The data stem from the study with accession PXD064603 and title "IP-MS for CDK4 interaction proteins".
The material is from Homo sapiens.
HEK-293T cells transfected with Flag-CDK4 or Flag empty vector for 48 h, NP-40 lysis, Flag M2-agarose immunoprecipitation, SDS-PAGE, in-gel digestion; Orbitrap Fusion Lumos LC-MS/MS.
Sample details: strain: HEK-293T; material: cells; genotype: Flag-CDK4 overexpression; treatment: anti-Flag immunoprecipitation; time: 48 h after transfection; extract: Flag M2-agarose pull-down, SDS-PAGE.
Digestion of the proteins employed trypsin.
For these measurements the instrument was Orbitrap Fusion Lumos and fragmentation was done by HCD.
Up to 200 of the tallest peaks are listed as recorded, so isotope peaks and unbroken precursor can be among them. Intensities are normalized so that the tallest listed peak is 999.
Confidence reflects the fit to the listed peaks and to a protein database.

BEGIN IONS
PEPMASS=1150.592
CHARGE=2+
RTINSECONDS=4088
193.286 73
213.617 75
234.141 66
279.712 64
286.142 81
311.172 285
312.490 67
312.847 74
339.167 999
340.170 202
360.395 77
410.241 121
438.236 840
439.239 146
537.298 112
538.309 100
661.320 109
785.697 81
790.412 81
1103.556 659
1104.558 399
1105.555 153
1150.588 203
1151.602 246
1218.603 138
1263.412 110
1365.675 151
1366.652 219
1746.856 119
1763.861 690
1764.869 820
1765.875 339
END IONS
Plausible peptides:
1. AN(-17.03)GIVVPSTIFDPSELQDLSSK [doubtful, 35%]
Identified fragments: 339.167 is b4, 438.236 is b5, 1764.869 is y16 isotope, 1763.861 is y16, 1103.556 is y10, 1104.558 is y10 isotope, 1765.875 is y16 2nd isotope, 311.172 is a4, 1150.588 is parent²⁺, 340.170 is b4 isotope, 1105.555 is y10 2nd isotope, 1365.675 is y12, 439.239 is b5 isotope, 1218.603 is y11, 410.241 is a5, 1746.856 is y16-NH3, 537.298 is b6, 661.320 is int. PSTIFD, 286.142 is int. PST, 234.141 is y2